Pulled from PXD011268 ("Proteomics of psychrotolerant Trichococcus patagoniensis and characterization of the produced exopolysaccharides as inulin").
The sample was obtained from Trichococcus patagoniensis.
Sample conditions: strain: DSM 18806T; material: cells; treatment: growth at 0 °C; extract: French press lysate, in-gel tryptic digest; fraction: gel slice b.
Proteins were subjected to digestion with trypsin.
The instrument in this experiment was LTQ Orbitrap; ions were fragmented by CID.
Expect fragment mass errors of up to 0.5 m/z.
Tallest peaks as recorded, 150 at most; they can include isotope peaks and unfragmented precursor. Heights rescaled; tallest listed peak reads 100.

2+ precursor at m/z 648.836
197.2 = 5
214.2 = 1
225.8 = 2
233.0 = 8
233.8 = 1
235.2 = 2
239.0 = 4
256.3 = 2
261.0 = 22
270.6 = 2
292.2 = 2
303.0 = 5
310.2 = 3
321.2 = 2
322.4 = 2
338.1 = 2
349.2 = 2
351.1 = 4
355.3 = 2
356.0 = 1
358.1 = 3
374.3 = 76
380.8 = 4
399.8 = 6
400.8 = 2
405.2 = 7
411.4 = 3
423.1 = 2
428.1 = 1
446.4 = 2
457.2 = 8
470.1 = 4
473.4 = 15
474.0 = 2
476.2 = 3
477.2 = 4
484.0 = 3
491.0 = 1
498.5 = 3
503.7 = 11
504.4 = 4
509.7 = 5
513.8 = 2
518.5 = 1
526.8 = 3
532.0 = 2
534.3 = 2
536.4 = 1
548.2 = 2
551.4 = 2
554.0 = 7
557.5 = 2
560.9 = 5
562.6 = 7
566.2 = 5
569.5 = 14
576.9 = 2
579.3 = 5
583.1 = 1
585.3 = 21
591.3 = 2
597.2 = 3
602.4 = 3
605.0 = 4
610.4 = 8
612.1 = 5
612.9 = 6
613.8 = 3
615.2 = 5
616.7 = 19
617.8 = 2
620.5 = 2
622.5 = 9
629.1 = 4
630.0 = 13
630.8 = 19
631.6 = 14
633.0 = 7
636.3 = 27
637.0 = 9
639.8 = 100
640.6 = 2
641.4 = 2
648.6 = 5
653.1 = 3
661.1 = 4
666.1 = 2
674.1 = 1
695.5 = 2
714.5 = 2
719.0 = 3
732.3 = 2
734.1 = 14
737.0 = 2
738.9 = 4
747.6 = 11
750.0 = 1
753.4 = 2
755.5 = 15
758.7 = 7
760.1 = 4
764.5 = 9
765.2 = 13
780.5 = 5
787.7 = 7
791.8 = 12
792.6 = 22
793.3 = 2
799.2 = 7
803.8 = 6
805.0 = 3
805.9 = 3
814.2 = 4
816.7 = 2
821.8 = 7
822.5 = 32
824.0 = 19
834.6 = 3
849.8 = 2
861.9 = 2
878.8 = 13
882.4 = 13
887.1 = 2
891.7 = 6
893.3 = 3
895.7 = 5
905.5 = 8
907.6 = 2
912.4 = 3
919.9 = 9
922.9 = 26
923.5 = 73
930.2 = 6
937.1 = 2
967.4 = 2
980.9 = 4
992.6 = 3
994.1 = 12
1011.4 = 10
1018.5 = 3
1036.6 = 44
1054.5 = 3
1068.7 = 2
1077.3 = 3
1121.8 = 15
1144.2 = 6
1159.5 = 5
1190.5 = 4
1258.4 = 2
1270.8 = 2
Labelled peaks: [(473.4, "y4"), (636.3, "y5"), (765.2, "y6"), (822.5, "y7"), (923.5, "y8"), (1036.6, "y9"), (261.0, "b2"), (1018.5, "y9-H2O"), (457.2, "b4-H2O"), (374.3, "y3 or b3"), (639.8, "prec-H2O^2")]
Rank 1: M[Oxidation]ILTGEYVAQR (high, 99%)
Modified residues: oxidation on M1
Formula: C56H93N15O18S
Calculated mass: 1295.6544 Da
Explained intensity: 37%
Cleavages seen: 6 of 10
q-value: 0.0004
From protein: Oligopeptide transport system substrate-binding protein (C8U37_10833, A0A2T5IKW5)
Organism: Trichococcus patagoniensis